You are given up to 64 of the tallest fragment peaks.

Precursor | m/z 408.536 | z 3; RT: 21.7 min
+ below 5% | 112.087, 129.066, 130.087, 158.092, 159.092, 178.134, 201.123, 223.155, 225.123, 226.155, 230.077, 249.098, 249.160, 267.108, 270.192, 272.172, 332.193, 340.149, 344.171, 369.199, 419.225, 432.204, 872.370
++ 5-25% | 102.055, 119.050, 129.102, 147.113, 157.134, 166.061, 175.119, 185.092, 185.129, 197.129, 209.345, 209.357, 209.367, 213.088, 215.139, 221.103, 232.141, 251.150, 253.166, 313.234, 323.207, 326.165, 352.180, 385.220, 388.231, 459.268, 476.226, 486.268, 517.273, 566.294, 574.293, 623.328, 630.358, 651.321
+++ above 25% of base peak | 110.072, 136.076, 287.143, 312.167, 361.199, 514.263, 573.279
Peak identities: 175.119 is y1, 361.199 is y2, 476.226 is y3, 573.279 is y4, 287.143 is y4++, 270.192 is b2, 385.220 is b3, 514.263 is b4, 651.321 is b5, 326.165 is b5++, 432.204 is b7++, 158.092 is y1-NH3, 344.171 is y2-NH3, 253.166 is b2-NH3, 486.268 is a4, 623.328 is a5, 185.092 is int. PD-CO, 213.088 is int. PD, 249.098 is int. EH-H2O, 267.108 is int. EH, 102.055 is Imm-E, 110.072 is Imm-H, 112.087 is Imm-R-NH3, 159.092 is Imm-W
Candidates: {"IRDEHPDWR": "99%"}
Monoisotopic mass: 1222.5843 Da; Cleavages seen: 7 of 8; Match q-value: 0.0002; Observed mass: 1222.586 Da; Order taken from the database: I1-R2

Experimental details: Taxon: Macrostomum lignano. Experimental condition: strain: DV1; material: tail tissue; extract: deglycosylated. Protein cleavage by trypsin. Instrument used: Q Exactive. Fragmentation used: HCD.